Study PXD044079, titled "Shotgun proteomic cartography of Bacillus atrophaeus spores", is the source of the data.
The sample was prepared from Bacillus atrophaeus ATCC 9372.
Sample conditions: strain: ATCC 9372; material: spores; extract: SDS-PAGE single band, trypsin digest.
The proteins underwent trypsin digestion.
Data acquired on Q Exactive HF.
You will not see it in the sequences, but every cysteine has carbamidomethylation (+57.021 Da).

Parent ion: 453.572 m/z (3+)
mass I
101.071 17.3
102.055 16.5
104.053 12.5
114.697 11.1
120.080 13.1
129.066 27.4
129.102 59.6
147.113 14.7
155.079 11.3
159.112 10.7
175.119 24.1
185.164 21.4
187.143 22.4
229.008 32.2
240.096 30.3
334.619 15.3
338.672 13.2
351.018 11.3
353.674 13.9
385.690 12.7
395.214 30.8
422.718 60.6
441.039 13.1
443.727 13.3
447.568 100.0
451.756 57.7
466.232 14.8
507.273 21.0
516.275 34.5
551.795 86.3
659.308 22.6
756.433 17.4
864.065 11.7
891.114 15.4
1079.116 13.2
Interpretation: QQAEILSERER
Reliability: almost certain, 99%
Next best: none found
Formula: C55H95N19O21; Calculated mass: 1357.6950 Da; Observed mass: 1357.694 Da; Order not shown by the fragments: S7-E10
Marked peaks: precursor-H2O³⁺ (447.568), y9²⁺ (551.795), y7²⁺ (451.756), y8²⁺ (516.275), y6²⁺ (395.214), b2-NH3 (240.096), y1 (175.119), y5-NH3 (659.308), y8-H2O²⁺ (507.273), a1 (101.071), immonium E (102.055), y5²⁺ (338.672)